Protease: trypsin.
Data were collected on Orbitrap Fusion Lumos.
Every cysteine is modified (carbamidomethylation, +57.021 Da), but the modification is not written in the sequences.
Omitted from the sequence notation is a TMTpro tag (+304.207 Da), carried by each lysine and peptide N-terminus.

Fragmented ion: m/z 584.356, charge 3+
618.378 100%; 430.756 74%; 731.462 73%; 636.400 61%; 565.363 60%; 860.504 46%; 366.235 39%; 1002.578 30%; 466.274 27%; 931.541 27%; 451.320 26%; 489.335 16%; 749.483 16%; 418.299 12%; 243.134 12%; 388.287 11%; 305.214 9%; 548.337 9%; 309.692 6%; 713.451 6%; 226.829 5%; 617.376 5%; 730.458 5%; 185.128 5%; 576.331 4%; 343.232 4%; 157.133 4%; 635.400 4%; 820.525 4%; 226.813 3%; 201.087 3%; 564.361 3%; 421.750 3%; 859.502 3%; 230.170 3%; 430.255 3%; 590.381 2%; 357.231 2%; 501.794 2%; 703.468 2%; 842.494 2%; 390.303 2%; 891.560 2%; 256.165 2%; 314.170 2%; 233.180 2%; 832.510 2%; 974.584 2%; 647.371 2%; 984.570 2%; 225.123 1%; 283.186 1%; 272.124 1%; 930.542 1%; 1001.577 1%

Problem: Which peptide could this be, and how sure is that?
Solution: IAELEAALANK, probability 0.99

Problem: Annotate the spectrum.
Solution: 618.378 b3, 731.462 b4, 636.400 y3, 565.363 y2, 860.504 b5, 1002.578 b7, 931.541 b6, 451.320 y1, 489.335 b2, 749.483 y4, 418.299 b1, 243.134 internal-EL, 305.214 intact tag, 548.337 y2-NH3, 713.451 b4-H2O, 185.128 internal-AL, 157.133 internal-AL-CO, 820.525 y5, 201.087 internal-AE, 590.381 a3, 501.794 y7-H2O^2+, 703.468 a4, 842.494 b5-H2O, 390.303 a1, 891.560 y6, 256.165 internal-AAL, 314.170 internal-AEL, 832.510 a5, 974.584 a7, 984.570 b7-H2O, 225.123 internal-EL-H2O, 283.186 y2^2+, 272.124 internal-EAA

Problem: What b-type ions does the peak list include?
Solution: b1, b2, b3, b4, b5, b6 and b7.